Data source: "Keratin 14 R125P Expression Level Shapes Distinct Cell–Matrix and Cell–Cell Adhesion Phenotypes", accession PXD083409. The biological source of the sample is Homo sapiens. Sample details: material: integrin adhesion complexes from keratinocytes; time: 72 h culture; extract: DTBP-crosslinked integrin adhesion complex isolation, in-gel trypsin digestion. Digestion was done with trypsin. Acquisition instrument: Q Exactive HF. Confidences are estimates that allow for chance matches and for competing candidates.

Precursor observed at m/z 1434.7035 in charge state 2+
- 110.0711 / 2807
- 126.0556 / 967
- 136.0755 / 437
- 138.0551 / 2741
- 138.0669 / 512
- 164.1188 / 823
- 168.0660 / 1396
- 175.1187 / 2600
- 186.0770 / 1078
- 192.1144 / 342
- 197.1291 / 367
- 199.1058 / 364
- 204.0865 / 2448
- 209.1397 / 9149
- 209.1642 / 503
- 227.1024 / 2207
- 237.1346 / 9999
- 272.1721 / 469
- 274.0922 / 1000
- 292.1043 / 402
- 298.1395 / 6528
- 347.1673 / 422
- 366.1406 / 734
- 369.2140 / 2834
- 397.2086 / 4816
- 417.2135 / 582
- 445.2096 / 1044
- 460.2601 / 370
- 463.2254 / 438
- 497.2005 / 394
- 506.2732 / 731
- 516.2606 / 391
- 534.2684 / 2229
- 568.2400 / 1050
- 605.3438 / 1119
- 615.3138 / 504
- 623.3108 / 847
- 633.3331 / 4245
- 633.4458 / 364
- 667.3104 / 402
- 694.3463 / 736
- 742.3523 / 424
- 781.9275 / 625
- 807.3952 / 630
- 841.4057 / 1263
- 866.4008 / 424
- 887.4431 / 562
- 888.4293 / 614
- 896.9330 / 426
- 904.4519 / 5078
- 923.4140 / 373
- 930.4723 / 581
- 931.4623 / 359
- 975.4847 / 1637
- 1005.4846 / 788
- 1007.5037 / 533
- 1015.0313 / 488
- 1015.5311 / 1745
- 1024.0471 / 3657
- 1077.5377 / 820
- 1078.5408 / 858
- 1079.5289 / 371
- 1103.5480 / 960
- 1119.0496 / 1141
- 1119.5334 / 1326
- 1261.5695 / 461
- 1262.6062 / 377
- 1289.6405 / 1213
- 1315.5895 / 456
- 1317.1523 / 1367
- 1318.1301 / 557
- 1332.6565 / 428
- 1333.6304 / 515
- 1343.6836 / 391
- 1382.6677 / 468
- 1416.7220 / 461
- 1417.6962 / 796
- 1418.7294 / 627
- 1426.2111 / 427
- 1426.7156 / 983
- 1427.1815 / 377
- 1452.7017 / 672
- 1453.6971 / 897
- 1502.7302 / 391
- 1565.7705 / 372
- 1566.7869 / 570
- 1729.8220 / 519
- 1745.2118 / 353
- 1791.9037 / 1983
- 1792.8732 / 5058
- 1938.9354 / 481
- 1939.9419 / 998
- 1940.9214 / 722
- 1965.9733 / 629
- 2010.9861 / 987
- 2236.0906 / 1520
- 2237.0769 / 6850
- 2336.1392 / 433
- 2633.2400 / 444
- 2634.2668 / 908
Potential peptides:
1) HVPEAVPEAFPELYWQAPPSYLGDR (secure, 99%)
Modifications: none
Precursor error: +0.2 ppm
Matched intensity: 57%
Bond coverage: 18 of 24
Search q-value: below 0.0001
Species: Homo sapiens
Order not fixed by the main ion series: H1-V2, P3-E4, P7-E8, P11-E12, P19-S20, G23-D24
Fragment annotation:
110.0711 → imm. H
136.0755 → imm. Y
175.1187 → y1
197.1291 → internal-VP
199.1058 → internal-PE-CO
209.1397 → a2
227.1024 → internal-PE
237.1346 → b2
298.1395 → internal-PEA
347.1673 → y3
397.2086 → internal-VPEA
445.2096 → internal-PEAF
460.2601 → y4
463.2254 → b4
506.2732 → a5
516.2606 → b5-H2O
534.2684 → b5
605.3438 → a6
615.3138 → b6-H2O
623.3108 → y5
633.3331 → b6
807.3952 → y7
841.4057 → b8-H2O
887.4431 → y8-NH3
904.4519 → y8
930.4723 → b9
975.4847 → y9
1005.4846 → y17++
1077.5377 → b10
1078.5408 → b10 isotope
1103.5480 → y10
1289.6405 → y11
1416.7220 → b13
1426.2111 → precursor-NH3++
1426.7156 → precursor-NH3++ isotope
1452.7017 → y12
1453.6971 → y12 isotope
1565.7705 → y13
1566.7869 → y13 isotope
1791.9037 → y15
1938.9354 → y16
1939.9419 → y16 isotope
2236.0906 → y19